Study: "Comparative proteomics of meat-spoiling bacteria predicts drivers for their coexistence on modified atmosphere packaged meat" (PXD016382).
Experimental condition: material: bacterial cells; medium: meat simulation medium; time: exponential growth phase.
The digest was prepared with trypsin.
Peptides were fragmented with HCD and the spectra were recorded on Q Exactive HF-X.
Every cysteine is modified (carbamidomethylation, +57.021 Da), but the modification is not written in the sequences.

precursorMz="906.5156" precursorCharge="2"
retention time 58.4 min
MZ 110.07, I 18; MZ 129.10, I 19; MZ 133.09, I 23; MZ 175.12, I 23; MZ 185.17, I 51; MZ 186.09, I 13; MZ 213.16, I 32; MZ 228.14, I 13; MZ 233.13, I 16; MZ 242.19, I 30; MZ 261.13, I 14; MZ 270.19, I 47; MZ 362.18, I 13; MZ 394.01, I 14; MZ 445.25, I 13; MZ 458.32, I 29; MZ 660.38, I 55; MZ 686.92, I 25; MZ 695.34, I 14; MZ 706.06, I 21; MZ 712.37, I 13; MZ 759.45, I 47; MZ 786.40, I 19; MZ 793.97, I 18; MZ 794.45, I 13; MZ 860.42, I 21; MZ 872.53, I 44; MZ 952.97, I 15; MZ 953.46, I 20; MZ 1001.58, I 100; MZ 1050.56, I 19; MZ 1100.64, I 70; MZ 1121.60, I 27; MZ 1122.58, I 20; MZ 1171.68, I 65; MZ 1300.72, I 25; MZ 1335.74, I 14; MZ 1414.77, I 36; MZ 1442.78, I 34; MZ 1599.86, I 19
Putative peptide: VIGQNEAVELVSDAVIR
Assignment confidence: fairly high, 90%
Molecular formula: C78H134N22O27
Error: +20.8 ppm
Matched intensity: 64%
Bonds covered: 12 of 16
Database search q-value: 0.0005
Protein match: Chaperone protein ClpB (clpB, A0A2X0QM83)
Location: 572-588
Taxon: Brochothrix thermosphacta
Fragment annotation:
- 175.12: y1
- 185.17: a2
- 186.09: int GQ
- 213.16: b2
- 242.19: a3
- 270.19: b3
- 458.32: y4
- 660.38: y6
- 695.34: b7-NH3
- 712.37: b7
- 759.45: y7
- 872.53: y8
- 1001.58: y9
- 1100.64: y10
- 1171.68: y11
- 1300.72: y12
- 1414.77: y13
- 1599.86: y15